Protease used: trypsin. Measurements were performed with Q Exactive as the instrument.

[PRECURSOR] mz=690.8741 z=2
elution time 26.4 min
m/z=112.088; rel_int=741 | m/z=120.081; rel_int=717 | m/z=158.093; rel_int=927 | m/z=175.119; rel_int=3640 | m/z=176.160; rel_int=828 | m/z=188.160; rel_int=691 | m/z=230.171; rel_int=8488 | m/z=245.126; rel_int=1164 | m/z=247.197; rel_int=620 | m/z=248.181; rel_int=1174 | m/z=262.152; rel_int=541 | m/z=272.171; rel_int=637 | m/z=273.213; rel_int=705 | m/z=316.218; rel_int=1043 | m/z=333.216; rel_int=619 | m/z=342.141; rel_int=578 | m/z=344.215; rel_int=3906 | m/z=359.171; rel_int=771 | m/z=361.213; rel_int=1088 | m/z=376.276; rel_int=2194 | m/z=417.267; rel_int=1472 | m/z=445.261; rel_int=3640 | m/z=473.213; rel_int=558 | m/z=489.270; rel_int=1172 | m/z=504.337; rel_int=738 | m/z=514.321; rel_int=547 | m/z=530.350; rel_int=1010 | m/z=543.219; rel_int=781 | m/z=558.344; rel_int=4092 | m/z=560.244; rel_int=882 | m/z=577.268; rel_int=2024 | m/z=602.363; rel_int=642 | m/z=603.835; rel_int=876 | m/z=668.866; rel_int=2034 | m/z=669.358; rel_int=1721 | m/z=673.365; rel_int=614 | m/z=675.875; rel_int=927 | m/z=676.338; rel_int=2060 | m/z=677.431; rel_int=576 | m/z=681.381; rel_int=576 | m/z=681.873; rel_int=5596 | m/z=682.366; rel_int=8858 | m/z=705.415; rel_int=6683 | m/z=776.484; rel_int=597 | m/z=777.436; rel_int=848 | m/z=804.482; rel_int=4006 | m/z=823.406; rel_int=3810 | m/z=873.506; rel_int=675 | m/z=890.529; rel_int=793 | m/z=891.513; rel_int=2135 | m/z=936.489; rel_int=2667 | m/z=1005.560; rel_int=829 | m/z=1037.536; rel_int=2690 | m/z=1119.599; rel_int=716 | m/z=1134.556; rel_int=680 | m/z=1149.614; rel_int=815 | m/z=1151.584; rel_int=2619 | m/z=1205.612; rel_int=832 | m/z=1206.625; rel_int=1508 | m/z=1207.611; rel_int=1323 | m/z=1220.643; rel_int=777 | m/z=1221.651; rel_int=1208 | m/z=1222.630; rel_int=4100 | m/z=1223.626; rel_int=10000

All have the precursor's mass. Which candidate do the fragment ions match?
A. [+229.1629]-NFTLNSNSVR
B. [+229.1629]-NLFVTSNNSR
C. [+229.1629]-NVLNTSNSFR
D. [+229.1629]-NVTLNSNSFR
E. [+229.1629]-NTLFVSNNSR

Answer: E
Tally of matched b and y ions: 7 for A, 10 for B, 4 for C, 4 for D and 16 for E.

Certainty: almost certain
Interpreted peaks:
mz,ion
682.366,precursor-NH3++
230.171,whole tag
705.415,b4
681.873,precursor-H2O++
558.344,b3
804.482,b5
344.215,b1
823.406,y7
175.119,y1
445.261,b2
1037.536,y9
936.489,y8
891.513,b6
676.338,y6
577.268,y5
1206.625,b9
417.267,a2
245.126,y2-NH3
316.218,a1
530.350,a3
158.093,y1-NH3
560.244,y5-NH3
1005.560,b7
359.171,y3-NH3
112.088,immonium R-NH3
120.081,immonium F
1119.599,b8
873.506,b6-H2O
776.484,a5
473.213,y4-NH3
262.152,y2